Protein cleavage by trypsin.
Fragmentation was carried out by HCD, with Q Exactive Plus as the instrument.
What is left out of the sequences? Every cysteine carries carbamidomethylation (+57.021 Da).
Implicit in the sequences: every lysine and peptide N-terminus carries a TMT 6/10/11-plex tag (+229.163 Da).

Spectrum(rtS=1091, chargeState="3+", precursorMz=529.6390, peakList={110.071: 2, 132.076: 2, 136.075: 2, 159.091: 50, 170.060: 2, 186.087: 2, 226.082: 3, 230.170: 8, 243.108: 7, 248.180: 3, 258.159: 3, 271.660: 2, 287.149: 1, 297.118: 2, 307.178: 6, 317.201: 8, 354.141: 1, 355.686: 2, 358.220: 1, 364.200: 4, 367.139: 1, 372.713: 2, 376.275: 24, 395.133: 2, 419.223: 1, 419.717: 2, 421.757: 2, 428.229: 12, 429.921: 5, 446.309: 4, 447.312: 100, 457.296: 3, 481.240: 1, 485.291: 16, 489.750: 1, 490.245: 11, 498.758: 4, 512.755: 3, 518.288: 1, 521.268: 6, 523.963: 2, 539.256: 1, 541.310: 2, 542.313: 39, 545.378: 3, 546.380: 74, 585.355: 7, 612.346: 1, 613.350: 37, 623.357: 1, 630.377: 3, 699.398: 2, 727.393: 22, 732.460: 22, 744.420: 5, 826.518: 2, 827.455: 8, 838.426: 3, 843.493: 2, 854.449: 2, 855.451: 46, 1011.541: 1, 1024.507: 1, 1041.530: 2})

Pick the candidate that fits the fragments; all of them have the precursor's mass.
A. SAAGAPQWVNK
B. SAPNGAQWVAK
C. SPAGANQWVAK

Answer: C

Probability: 99%
Peak identities:
mz,ion
376.275,y1+
447.312,y2+
546.380,y3+
732.460,y4+
317.201,b1+
485.291,b3+
542.313,b4+
613.350,b5+
727.393,b6+
855.451,b7+
1041.530,b8+
358.220,y4-NH3++
843.493,y5-NH3+
838.426,b7-NH3+
1024.507,b8-NH3+
457.296,a3+
585.355,a5+
699.398,a6+
827.455,a7+
523.963,precursor-NH3+++
186.087,int AN
243.108,int NQ
539.256,int PAGANQ
159.091,Imm-W
230.170,intact tag